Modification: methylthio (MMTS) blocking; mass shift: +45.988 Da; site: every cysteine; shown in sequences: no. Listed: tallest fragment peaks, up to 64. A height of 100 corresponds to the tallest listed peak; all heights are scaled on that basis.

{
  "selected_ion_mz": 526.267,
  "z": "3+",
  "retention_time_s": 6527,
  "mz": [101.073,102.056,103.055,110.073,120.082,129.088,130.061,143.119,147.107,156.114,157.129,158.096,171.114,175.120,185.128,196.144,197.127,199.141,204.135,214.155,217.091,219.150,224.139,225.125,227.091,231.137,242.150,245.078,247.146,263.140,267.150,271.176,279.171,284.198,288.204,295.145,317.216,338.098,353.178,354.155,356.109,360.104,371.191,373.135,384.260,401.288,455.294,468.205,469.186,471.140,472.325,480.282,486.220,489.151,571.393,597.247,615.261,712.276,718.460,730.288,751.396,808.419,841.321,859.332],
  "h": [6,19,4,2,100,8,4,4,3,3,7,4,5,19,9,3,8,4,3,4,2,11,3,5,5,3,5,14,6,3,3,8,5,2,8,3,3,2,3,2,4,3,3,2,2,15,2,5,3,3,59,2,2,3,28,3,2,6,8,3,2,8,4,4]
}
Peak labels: y(1) at 175.120, y(2) at 288.204, y(3) at 401.288, y(4) at 472.325, y(5) at 571.393, y(6) at 718.460, b(2) at 242.150, b(3) at 371.191, b(4) at 486.220, b(5) at 615.261, b(6) at 730.288, b(7) at 859.332, y(2)-NH3 at 271.176, y(3)-NH3 at 384.260, y(4)-NH3 at 455.294, b(2)-H2O at 224.139, b(2)-NH3 at 225.125, b(3)-H2O at 353.178, b(4)-H2O at 468.205, b(5)-H2O at 597.247, b(6)-H2O at 712.276, b(7)-H2O at 841.321, a(2) at 214.155, internal VA-CO at 143.119, internal VA at 171.114, internal AL at 185.128, internal FV-CO at 219.150, internal ED at 245.078, internal FV at 247.146, internal VAL at 284.198, internal DED at 360.104, Imm-E at 102.056, Imm-F at 120.082
Leading candidate: QLEDEDEFVALLR
Chance of being right: 99%
Chemical formula: C69H109N17O25 | Cleavages seen: 11 of 12 | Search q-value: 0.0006 | Observed mass: 1575.779 Da

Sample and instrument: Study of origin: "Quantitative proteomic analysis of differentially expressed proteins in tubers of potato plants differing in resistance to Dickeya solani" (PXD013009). organism=Solanum tuberosum. The sample: material: tuber tissue. The protease here was trypsin. Measurements were performed with Q Exactive as the instrument.